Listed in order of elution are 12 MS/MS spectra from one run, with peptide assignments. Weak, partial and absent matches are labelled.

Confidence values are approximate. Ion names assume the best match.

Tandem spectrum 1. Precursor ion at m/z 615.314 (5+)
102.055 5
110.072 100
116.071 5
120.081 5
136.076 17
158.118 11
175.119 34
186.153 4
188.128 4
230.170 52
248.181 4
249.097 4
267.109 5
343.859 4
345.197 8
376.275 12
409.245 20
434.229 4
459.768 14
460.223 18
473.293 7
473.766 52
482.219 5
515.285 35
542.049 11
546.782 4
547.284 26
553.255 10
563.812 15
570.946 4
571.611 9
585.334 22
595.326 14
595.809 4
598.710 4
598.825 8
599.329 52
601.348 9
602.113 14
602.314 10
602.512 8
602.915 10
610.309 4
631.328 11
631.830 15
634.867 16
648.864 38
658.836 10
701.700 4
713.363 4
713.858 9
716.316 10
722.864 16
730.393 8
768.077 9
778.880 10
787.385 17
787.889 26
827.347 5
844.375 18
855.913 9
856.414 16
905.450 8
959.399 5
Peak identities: 175.119 (y1+ +R), 482.219 (y3+ +FC[+57.0215]), 553.255 (y4+ +A), 716.316 (y5+ +Y), 844.375 (y6+ +Q), 959.399 (y7+ +D), 658.836 (y8++ +K[+229.1629]), 722.864 (y9++ +Q), 787.385 (y10++ +E), 855.913 (y11++ +H), 570.946 (y11+++), 905.450 (y12++ +V), 345.197 (b1+ +[+229.1629]-D), 460.223 (b2+ +D), 409.245 (b3++ +K[+229.1629]), 473.766 (b4++ +E), 547.284 (b5++ +M[+15.9949]), 595.809 (b6++ +P), 631.328 (b7++ +A), 827.347 (y6-NH3+), 713.858 (y9-H2O++), 602.113 (parent-CH4SO^5), 249.097 (HE-H2O internal), 267.109 (HE internal), 473.293 (DK[+229.1629] internal), 601.348 (QK[+229.1629]D internal), 730.393 (EQK[+229.1629]D internal), 102.055 (E immonium), 110.072 (H immonium), 120.081 (F immonium), 136.076 (Y immonium), 230.170 (cleaved tag), 602.314 (parent-CH4SO^5 13C), 602.512 (parent-CH4SO^5 13C2), 631.830 (b7++ 13C), 787.889 (y10++ 13C), 856.414 (y11++ 13C)
Assignment: [+229.1629]-DDK[+229.1629]EM[+15.9949]PAVHEQK[+229.1629]DQYAFC[+57.0215]R as its M+2 isotope
Match confidence: 0.98

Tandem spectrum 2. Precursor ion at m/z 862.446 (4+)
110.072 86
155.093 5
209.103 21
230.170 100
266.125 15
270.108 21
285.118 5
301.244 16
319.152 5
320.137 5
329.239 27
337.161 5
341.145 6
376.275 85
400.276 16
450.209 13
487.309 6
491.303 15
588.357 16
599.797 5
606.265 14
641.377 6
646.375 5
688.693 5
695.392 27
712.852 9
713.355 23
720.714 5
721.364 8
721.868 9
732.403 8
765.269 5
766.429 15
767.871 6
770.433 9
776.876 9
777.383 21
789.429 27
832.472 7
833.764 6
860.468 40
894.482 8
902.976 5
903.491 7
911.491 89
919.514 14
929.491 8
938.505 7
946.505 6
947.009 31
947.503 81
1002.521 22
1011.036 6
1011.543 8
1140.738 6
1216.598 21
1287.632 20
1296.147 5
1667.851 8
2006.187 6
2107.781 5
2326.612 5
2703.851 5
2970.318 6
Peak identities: 376.275 (y1+ +K[+229.1629]), 491.303 (y2+ +D), 695.392 (y4+ +GF), 766.429 (y5+ +A), 894.482 (y6+ +Q), 911.491 (y13++), 947.009 (y14++ +A), 1011.036 (y15++ +Q), 329.239 (b1+ +[+229.1629]-V), 400.276 (b2+ +A), 487.309 (b3+ +S), 588.357 (b4+ +T), 732.403 (b6+ +GS), 789.429 (b7+ +G), 860.468 (b8+ +A), 947.503 (b9+ +S), 1216.598 (b12+ +PGD), 1287.632 (b13+ +A), 712.852 (b14++ +H), 776.876 (b15++ +Q), 902.976 (y13-NH3++), 938.505 (y14-NH3++), 1002.521 (y15-NH3++), 929.491 (b9-H2O+), 767.871 (b15-H2O++), 301.244 (a1+), 832.472 (a8+), 209.103 (AH internal), 266.125 (HQ internal), 270.108 (PGD internal), 337.161 (AHQ internal), 341.145 (PGDA internal), 606.265 (PGDAHQ internal), 641.377 (PGEK[+229.1629] internal), 110.072 (H immonium), 230.170 (cleaved tag), 713.355 (b14++ 13C), 777.383 (b15++ 13C), 1011.543 (y15++ 13C)
Assignment: [+229.1629]-VASTGSGASPGDAHQAPGEK[+229.1629]GTEQAGFDK[+229.1629] as its M+2 isotope
Match confidence: 0.98

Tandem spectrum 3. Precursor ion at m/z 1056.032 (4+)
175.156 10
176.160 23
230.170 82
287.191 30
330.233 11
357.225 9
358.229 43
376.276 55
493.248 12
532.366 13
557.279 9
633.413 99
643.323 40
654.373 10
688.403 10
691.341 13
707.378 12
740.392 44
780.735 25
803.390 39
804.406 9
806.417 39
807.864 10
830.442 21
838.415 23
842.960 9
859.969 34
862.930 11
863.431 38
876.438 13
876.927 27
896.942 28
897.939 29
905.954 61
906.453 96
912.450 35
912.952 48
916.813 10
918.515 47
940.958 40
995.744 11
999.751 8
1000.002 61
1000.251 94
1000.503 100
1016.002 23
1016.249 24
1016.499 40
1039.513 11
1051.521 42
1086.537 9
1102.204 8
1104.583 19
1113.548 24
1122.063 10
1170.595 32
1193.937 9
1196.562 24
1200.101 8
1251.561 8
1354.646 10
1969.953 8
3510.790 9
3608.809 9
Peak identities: 376.276 (y1+ +K[+229.1629]), 532.366 (y3+ +GV), 633.413 (y4+ +T), 918.515 (y7+ +P[+15.9949]GD), 287.191 (b1+ +[+229.1629]-G), 358.229 (b2+ +A), 643.323 (b5+ +P[+15.9949]GD), 493.248 (b8++ +RGE), 1113.548 (b10+ +AG), 557.279 (b10++), 803.390 (b16++), 876.927 (b17++ +F), 912.450 (b18++ +A), 940.958 (b19++ +G), 842.960 (y13-H2O++), 330.233 (a2+), 1051.521 (parent-H2O++++), 230.170 (cleaved tag), 912.952 (b18++ 13C)
Assignment: [+229.1629]-GAP[+15.9949]GDRGEAGPP[+15.9949]GPAGFAGPP[+15.9949]GADGQP[+15.9949]GAK[+229.1629]GEP[+15.9949]GDTGVK[+229.1629]
Match confidence: 0.30

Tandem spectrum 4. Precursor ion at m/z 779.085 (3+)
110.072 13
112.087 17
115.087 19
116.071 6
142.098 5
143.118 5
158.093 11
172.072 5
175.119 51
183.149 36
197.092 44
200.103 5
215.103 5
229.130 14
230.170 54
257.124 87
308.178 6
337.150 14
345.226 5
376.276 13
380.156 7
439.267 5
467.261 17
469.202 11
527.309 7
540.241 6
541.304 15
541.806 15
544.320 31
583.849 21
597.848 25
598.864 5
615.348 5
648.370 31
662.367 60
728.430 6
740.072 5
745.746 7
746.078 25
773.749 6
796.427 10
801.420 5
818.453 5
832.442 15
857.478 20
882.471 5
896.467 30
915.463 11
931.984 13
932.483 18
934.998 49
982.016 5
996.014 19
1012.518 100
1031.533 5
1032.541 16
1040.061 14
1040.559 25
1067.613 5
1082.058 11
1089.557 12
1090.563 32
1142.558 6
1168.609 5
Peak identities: 175.119 (y1+ +R), 345.226 (y3+ +AV), 544.320 (y5+ +AQ), 801.420 (y8+ +GAE), 915.463 (y10+ +GG), 1012.518 (y11+ +P), 541.304 (b6++), 597.848 (b7++ +L), 662.367 (b8++ +E), 796.427 (b12++), 896.467 (b14++ +AE), 931.984 (b15++ +A), 996.014 (b16++ +Q), 1031.533 (b17++ +A), 158.093 (y1-NH3+), 172.072 (GGG internal), 469.202 (PGGGAE internal), 112.087 (R-NH3 immonium), 230.170 (cleaved tag), 541.806 (b6++ 13C), 932.483 (b15++ 13C)
Assignment: [+229.1629]-RPIPC[+57.0215]K[+100.0160]LEPGGGAEAQAVR
Match confidence: 0.50

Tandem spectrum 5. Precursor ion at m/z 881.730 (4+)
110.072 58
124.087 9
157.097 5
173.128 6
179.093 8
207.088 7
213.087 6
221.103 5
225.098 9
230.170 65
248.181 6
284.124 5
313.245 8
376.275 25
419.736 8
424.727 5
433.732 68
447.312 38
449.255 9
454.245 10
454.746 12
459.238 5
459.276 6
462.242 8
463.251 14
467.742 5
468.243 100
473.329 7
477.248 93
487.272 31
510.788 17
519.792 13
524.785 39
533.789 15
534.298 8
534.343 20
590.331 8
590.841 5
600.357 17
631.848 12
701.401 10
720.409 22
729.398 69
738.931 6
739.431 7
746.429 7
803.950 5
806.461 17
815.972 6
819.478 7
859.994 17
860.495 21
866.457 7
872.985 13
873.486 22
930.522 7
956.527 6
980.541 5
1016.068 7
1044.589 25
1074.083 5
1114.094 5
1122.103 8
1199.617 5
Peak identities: 376.275 (y1+ +K[+229.1629]), 534.343 (y3+ +GT), 720.409 (y5+ +GE), 819.478 (y6+ +V), 1044.589 (y8+ +PQ), 980.541 (y14++), 1016.068 (y15++ +A), 1122.103 (y17++ +PD), 487.272 (b3+ +[+229.1629]-AGE), 600.357 (b4+ +L), 729.398 (b5+ +E), 866.457 (b6+ +H), 433.732 (b6++), 477.248 (b7++ +S), 533.789 (b8++ +L), 590.331 (b9++ +L), 806.461 (y11-H2O++), 424.727 (b6-H2O++), 468.243 (b7-H2O++), 524.785 (b8-H2O++), 631.848 (b10-H2O++), 459.276 (a3+), 701.401 (a5+), 157.097 (VG internal), 207.088 (HS-H2O internal), 213.087 (PD internal), 225.098 (HS internal), 284.124 (PDA internal), 110.072 (H immonium), 230.170 (cleaved tag)
Assignment: [+229.1629]-AGELEHSLLTPDATTQNNK[+229.1629]PQVGEGTK[+229.1629] as its M+1 isotope
Match confidence: 0.95

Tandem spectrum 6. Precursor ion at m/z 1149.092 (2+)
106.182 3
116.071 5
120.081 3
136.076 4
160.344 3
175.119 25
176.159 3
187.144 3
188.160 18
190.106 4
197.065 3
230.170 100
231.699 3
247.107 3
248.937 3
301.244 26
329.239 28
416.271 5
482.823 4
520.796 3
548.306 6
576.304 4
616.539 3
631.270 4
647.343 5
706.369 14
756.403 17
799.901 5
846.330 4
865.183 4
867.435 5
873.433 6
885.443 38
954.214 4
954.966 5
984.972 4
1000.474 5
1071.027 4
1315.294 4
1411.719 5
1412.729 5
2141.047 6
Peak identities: 175.119 (y1+ +R), 756.403 (y6+), 885.443 (y7+ +E), 1000.474 (y8+ +D), 329.239 (b1+ +[+229.1629]-V), 416.271 (b2+ +S), 576.304 (b3+ +C[+57.0215]), 647.343 (b4+ +A), 1411.719 (b8+), 706.369 (b8++), 867.435 (y7-H2O+), 301.244 (a1+), 548.306 (a3+), 120.081 (F immonium), 136.076 (Y immonium), 230.170 (cleaved tag), 1412.729 (b8+ 13C)
Assignment: [+229.1629]-VSC[+57.0215]AYK[+229.1629]EDEGFYTIR as its M+1 isotope
Match confidence: 0.99

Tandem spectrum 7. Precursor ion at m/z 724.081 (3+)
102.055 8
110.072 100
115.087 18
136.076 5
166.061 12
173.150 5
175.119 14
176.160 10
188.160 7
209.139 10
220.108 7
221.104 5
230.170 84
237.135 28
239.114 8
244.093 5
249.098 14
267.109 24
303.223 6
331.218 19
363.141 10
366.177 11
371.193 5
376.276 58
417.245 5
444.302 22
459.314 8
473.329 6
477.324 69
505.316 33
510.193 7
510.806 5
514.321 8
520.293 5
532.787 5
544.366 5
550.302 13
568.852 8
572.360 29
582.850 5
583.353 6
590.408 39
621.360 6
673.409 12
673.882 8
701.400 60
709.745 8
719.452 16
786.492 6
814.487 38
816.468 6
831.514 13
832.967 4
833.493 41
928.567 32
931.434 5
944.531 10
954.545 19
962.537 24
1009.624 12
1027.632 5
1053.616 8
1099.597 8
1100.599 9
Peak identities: 376.276 (y1+ +K[+229.1629]), 477.324 (y2+ +T), 590.408 (y3+ +I), 719.452 (y4+ +E), 833.493 (y5+ +N), 417.245 (y5++), 962.537 (y6+ +E), 1099.597 (y7+ +H), 550.302 (y7++), 331.218 (b1+ +[+229.1629]-T), 444.302 (b2+ +L), 572.360 (b3+ +Q), 701.400 (b4+ +E), 814.487 (b5+ +L), 459.314 (y2-H2O+), 816.468 (y5-NH3+), 944.531 (y6-H2O+), 303.223 (a1+), 544.366 (a3+), 673.409 (a4+), 786.492 (a5+), 209.139 (VH-CO internal), 237.135 (VH internal), 239.114 (HE-CO internal), 244.093 (EN internal), 249.098 (HE-H2O internal), 267.109 (HE internal), 366.177 (VHE internal), 371.193 (LQE internal), 510.193 (HENE internal), 102.055 (E immonium), 110.072 (H immonium), 230.170 (cleaved tag), 1100.599 (y7+ 13C)
Assignment: [+229.1629]-TLQELRVHENEITK[+229.1629] as its M+2 isotope
Match confidence: 0.85

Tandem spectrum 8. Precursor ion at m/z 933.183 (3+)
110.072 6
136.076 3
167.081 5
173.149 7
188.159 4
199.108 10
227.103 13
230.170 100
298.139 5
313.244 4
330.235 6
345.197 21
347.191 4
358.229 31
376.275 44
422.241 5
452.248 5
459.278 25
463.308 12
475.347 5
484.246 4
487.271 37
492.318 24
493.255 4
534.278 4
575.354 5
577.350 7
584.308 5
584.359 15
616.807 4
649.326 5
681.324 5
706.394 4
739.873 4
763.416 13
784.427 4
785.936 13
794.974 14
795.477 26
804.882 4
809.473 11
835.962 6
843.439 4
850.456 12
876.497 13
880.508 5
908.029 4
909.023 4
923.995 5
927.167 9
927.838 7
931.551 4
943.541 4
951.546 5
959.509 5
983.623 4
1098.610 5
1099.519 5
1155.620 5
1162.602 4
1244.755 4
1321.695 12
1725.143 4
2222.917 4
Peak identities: 376.275 (y1+ +K[+229.1629]), 475.347 (y2+ +V), 809.473 (y5+ +GYN), 880.508 (y6+ +A), 951.546 (y7+ +A), 1098.610 (y8+ +F), 1155.620 (y17++), 358.229 (b1+ +[+229.1629]-Q), 487.271 (b2+ +E), 1099.519 (b8+), 330.235 (a1+), 459.278 (a2+), 927.167 (parent-NH3+++), 136.076 (Y immonium), 230.170 (cleaved tag)
Assignment: [+229.1629]-QEPGSNQEIK[+229.1629]EFAAGYNVK[+229.1629] as its M+1 isotope
Match confidence: 0.85

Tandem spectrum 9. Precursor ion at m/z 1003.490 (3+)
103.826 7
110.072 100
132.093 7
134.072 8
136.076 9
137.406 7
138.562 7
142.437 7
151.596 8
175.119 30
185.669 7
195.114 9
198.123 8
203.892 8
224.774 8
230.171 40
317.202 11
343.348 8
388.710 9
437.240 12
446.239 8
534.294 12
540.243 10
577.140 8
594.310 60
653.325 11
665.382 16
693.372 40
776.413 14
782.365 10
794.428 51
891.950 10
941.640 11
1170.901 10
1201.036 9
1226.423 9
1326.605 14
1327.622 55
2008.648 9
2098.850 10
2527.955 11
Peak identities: 175.119 (y1+ +R), 540.243 (y4+ +YSD), 653.325 (y5+ +I), 782.365 (y6+ +E), 1326.605 (y10+), 317.202 (b1+ +[+229.1629]-S), 594.310 (b3+ +YN), 693.372 (b4+ +V), 794.428 (b5+ +T), 776.413 (b5-H2O+), 665.382 (a4+), 195.114 (PP internal), 437.240 (PPIE internal), 534.294 (PPPIE internal), 110.072 (H immonium), 136.076 (Y immonium), 230.171 (cleaved tag)
Assignment: [+229.1629]-SYNVTPPPIEESHPYFHEIYSDR as its M+2 isotope
Match confidence: 0.90

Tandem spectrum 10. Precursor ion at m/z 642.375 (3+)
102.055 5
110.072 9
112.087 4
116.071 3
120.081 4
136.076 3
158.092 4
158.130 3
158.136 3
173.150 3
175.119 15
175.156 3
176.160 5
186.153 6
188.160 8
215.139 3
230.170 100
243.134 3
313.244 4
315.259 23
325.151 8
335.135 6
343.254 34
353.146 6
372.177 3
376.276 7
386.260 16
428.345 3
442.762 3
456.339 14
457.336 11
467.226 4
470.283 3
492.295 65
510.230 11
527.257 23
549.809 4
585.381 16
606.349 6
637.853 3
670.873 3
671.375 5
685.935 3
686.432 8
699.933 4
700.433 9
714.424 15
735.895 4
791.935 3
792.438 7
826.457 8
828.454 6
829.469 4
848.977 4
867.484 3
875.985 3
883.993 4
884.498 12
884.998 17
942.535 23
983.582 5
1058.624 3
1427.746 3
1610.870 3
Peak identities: 175.119 (y1+ +R), 527.257 (y5+), 442.762 (y6++ +K[+229.1629]), 983.582 (y7+ +V), 492.295 (y7++), 549.809 (y8++ +D), 606.349 (y9++ +L), 670.873 (y10++ +E), 791.935 (y12++ +IE), 343.254 (b1+ +[+229.1629]-I), 456.339 (b2+ +I), 585.381 (b3+ +E), 714.424 (b4+ +E), 942.535 (b6+ +LD), 699.933 (b8++ +VK[+229.1629]), 158.092 (y1-NH3+), 510.230 (y5-NH3+), 867.484 (y6-NH3+), 315.259 (a1+), 428.345 (a2+), 686.432 (a4+), 215.139 (IE-CO internal), 243.134 (IE internal), 353.146 (PD[-18.0106]GT internal), 372.177 (IEE internal), 457.336 (VK[+229.1629] internal), 102.055 (E immonium), 112.087 (R-NH3 immonium), 230.170 (cleaved tag), 671.375 (y10++ 13C)
Assignment: [+229.1629]-IIEELDVK[+229.1629]PD[-18.0106]GTR
Match confidence: 0.90

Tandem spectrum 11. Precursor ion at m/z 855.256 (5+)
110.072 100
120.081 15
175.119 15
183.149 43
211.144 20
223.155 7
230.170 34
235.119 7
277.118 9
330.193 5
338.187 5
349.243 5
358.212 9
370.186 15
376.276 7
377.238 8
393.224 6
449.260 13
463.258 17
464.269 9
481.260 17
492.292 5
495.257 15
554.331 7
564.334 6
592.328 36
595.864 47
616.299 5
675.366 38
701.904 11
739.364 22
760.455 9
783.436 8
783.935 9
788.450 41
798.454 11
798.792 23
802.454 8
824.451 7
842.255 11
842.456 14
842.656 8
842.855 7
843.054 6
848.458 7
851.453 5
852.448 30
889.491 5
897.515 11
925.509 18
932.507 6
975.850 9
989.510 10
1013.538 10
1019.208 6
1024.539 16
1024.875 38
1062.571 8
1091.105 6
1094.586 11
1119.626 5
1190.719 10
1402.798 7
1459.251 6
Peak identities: 175.119 (y1+ +R), 393.224 (y3+ +FA), 492.292 (y4+ +V), 1190.719 (y8+), 595.864 (y8++), 1402.798 (y10+ +PD), 701.904 (y10++), 783.436 (y11++ +Y), 1091.105 (y14++ +K[+229.1629]EE), 798.454 (y16+++ +VI), 889.491 (y19+++ +ASD), 932.507 (y20+++ +E), 1024.539 (y22+++ +FE), 1094.586 (y24+++ +PI), 377.238 (b1+ +[+229.1629]-F), 464.269 (b2+ +S), 592.328 (b3+ +Q), 739.364 (b4+ +M[+15.9949]), 852.448 (b5+ +L), 989.510 (b6+ +H), 495.257 (b6++), 675.366 (b4-CH4SO+), 788.450 (b5-CH4SO+), 925.509 (b6-CH4SO+), 349.243 (a1+), 564.334 (a3+), 824.451 (a5+), 851.453 (parent-NH3^5), 183.149 (PI-CO internal), 211.144 (PI internal), 235.119 (HP internal), 277.118 (FE internal), 358.212 (PIF internal), 616.299 (PIFEE internal), 110.072 (H immonium), 120.081 (F immonium), 230.170 (cleaved tag), 783.935 (y11++ 13C), 798.792 (y16+++ 13C), 1024.875 (y22+++ 13C)
Assignment: [+229.1629]-FSQM[+15.9949]LHPIFEEASDVIK[+229.1629]EEYPDK[+229.1629]NQVVFAR as its M+2 isotope
Match confidence: 0.99

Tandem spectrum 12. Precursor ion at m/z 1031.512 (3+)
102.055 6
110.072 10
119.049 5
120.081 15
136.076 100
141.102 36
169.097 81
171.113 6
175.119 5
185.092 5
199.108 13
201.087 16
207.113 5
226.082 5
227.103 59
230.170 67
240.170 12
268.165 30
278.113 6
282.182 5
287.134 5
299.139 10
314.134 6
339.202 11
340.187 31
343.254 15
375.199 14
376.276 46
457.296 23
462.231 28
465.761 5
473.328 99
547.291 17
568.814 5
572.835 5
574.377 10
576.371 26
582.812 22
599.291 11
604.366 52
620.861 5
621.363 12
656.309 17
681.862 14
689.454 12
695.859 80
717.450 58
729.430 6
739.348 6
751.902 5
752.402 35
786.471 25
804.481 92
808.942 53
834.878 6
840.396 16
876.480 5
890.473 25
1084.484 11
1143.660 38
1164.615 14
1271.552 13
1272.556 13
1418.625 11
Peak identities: -
Assignment: unknown

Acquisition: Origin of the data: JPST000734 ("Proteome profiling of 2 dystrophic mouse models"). Sample source (organism): Mus musculus. The digestion used trypsin. Instrument = Q Exactive; fragmentation = HCD.